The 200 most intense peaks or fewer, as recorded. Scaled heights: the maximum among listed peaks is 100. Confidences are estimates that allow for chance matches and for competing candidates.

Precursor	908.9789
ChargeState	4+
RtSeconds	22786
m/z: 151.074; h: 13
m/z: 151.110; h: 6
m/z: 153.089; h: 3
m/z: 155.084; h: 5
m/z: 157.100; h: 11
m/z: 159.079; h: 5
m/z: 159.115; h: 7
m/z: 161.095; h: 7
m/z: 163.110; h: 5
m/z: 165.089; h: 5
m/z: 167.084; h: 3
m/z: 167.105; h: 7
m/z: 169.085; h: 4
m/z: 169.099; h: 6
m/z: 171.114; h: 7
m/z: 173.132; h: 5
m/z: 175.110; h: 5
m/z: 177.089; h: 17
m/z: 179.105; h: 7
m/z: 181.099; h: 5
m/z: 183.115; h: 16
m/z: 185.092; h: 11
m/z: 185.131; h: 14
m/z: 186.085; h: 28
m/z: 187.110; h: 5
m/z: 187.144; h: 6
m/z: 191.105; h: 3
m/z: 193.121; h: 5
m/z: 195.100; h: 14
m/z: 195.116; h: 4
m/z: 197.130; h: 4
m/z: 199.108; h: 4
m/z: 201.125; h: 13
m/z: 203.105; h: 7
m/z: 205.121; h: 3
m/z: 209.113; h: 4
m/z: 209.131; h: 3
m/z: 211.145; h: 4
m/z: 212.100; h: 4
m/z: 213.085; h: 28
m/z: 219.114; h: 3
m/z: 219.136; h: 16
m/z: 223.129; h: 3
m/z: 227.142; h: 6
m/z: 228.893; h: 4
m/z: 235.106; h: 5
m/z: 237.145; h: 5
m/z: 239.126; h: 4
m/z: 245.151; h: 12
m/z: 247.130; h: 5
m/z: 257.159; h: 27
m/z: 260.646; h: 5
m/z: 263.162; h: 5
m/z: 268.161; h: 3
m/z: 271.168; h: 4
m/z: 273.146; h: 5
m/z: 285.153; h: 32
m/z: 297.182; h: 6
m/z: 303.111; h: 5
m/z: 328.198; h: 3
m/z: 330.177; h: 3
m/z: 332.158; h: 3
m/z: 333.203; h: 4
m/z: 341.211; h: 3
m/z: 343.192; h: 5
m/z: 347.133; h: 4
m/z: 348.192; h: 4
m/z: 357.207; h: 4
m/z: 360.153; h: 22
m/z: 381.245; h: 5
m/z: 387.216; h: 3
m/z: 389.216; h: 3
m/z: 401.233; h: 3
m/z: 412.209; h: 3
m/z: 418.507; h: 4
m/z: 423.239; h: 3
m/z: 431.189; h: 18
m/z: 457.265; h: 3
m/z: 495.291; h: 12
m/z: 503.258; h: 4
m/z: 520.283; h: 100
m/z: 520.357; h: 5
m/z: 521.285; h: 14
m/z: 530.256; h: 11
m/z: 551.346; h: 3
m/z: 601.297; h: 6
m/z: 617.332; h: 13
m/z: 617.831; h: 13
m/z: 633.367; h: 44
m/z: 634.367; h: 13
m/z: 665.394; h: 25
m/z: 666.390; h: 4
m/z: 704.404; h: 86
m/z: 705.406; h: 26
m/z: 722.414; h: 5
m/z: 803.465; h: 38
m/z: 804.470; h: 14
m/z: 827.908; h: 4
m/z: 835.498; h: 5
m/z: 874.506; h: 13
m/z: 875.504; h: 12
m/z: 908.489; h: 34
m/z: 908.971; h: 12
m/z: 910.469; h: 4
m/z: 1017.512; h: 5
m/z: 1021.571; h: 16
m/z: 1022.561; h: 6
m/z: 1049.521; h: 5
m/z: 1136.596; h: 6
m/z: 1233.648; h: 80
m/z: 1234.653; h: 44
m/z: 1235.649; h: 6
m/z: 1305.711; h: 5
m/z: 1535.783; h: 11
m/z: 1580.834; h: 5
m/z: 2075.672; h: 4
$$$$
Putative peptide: unidentified

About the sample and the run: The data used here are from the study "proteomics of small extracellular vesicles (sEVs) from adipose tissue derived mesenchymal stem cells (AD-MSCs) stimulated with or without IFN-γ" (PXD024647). Species of origin: Homo sapiens. Conditions of this sample: strain: adipose tissue-derived mesenchymal stem cells (passage 4); material: small extracellular vesicles from culture supernatant; treatment: interferon gamma pre-conditioning; medium: serum-free advanced DMEM with GlutaMAX; time: 48 h conditioning; extract: ultracentrifugation-enriched small extracellular vesicles, tryptic digest. The enzyme used for digestion was trypsin. Instrument for these spectra: Q Exactive HF.